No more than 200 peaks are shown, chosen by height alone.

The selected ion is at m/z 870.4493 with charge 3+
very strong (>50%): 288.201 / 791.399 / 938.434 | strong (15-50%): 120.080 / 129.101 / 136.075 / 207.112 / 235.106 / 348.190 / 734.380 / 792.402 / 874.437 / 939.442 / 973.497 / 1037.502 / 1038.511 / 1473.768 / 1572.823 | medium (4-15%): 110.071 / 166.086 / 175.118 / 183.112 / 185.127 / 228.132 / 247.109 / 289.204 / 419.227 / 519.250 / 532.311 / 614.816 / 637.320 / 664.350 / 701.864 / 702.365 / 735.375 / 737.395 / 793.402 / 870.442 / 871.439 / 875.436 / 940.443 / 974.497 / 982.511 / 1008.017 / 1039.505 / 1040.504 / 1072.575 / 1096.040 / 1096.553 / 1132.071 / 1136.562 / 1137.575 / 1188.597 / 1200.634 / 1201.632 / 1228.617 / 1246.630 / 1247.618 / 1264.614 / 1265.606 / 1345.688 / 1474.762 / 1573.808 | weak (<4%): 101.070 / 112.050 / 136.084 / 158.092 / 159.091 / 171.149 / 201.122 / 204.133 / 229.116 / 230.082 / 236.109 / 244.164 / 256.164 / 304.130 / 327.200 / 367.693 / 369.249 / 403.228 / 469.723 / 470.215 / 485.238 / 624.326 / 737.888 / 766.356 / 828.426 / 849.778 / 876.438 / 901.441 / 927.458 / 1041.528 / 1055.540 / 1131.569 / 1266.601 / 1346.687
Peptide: YALALNLERDSVGAVVM(ox)GPYADLR (99%)
Monoisotopic mass: 2608.3319 Da
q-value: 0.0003
Neutral mass: 2608.326 Da
Order not shown by the fragments: Y1-A2, N6-S11, Y20-A21
Fragment assignments: 175.118 -> y1+, 288.201 -> y2+, 403.228 -> y3+, 637.320 -> y5+, 734.380 -> y6+, 367.693 -> y6++, 791.399 -> y7+, 938.434 -> y8+, 469.723 -> y8++, 1037.502 -> y9+, 519.250 -> y9++, 1136.562 -> y10+, 1264.614 -> y12+, 1096.040 -> y20++, 1131.569 -> y21++, 235.106 -> b2+, 348.190 -> b3+, 419.227 -> b4+, 532.311 -> b5+, 1246.630 -> b11+, 1345.688 -> b12+, 701.864 -> b13++, 1473.768 -> b14+, 737.395 -> b14++, 1572.823 -> b15+, 158.092 -> y1-NH3+, 874.437 -> y8-CH4SO+, 1072.575 -> y10-CH4SO+, 1200.634 -> y12-CH4SO+, 973.497 -> y18-H2O++, 1228.617 -> b11-H2O+, 614.816 -> b11-H2O++, 664.350 -> b12-H2O++, 901.441 -> b17-NH3++, 207.112 -> a2+, 870.442 -> precursor+++, 185.127 -> internal-AL, 201.122 -> internal-DL-CO, 228.132 -> internal-LN, 229.116 -> internal-DL, 247.109 -> internal-VM(ox), 256.164 -> internal-ALA, 304.130 -> internal-VM(ox)G, 327.200 -> internal-VGAV, 369.249 -> internal-ALAL, 136.075 -> imm Y, 236.109 -> b2+ isotope, 289.204 -> y2+ isotope, 702.365 -> b13++ isotope, 792.402 -> y7+ isotope, 793.402 -> y7+ 2nd isotope, 875.436 -> y8-CH4SO+ isotope, 876.438 -> y8-CH4SO+ 2nd isotope, 939.442 -> y8+ isotope, 940.443 -> y8+ 2nd isotope, 1038.511 -> y9+ isotope, 1137.575 -> y10+ isotope, 1201.632 -> y12-CH4SO+ isotope, 1346.687 -> b12+ isotope, 1474.762 -> b14+ isotope

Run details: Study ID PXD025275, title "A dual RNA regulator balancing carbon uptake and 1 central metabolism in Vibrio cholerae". Sample species: Vibrio cholerae O1 biovar El Tor str. N16961. The sample: material: cell lysate immunoprecipitate; genotype: wild type with empty vector control; treatment: anti-FLAG pull-down; medium: LB; time: mid-log phase. Peptides were produced with trypsin as the protease. The fragmentation method was HCD, and the measurements were made on Q Exactive Plus.